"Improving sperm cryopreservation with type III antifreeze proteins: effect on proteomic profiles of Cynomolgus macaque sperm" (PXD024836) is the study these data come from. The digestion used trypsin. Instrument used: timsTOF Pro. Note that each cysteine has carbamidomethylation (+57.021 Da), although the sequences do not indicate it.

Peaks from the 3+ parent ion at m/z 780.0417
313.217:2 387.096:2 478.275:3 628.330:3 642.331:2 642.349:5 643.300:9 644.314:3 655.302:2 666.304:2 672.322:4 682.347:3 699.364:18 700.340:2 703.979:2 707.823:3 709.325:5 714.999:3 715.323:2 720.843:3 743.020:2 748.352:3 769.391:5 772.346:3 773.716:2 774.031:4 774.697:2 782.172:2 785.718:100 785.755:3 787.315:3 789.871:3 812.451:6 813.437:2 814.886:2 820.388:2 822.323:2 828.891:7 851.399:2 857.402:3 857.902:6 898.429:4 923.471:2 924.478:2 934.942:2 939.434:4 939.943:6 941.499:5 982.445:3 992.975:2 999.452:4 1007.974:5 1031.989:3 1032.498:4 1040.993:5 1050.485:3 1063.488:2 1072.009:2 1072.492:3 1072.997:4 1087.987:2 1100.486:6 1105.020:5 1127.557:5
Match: unassigned
Neutral mass: 2337.103 Da